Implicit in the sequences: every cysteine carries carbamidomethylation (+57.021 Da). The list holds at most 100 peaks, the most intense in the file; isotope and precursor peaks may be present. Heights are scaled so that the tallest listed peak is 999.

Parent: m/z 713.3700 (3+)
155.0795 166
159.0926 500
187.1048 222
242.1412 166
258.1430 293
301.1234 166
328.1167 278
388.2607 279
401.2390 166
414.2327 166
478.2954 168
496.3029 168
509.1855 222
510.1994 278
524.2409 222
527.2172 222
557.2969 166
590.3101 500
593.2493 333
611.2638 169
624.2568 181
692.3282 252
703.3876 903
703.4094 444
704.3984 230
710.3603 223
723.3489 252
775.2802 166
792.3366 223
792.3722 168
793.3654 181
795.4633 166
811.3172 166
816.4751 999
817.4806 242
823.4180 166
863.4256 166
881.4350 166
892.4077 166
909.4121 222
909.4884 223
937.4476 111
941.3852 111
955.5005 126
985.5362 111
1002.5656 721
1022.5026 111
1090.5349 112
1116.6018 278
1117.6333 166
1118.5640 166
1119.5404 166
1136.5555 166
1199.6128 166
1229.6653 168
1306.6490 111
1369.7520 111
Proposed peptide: QAPS(+27.99)DPVSVLNWLLSDLQK (low); (+27.99)-QAPSDPVSVLNWLLSDLQK (very low); QAPSDPVS(+27.99)VLNWLLSDLQK (very low)
The site of the modification is ambiguous.
Peak assignments for the leading candidate:
  159.0926 Imm-W
  187.1048 internal VS
  258.1430 y2-NH3
  388.2607 y3
  414.2327 internal SVLN
  509.1855 b5-H2O
  527.2172 b5
  590.3101 y5
  611.2638 internal PS(+27.99)DPVS
  624.2568 b6
  703.3876 y6
  792.3366 b8-H2O
  816.4751 y7
  817.4806 y7 13C
  881.4350 a9
  892.4077 b9-NH3
  909.4121 b9
  985.5362 y8-NH3
  1002.5656 y8
  1022.5026 b10
  1116.6018 y9
  1118.5640 b11-H2O
  1119.5404 b11-NH3
  1136.5555 b11
  1229.6653 y10

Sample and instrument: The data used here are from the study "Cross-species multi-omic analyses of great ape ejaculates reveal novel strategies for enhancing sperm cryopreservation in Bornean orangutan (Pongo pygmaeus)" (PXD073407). The study's record names Pan troglodytes and Pongo pygmaeus. Recorded for this sample: material: sperm cells. Proteins were digested with trypsin. Instrument | Orbitrap Fusion.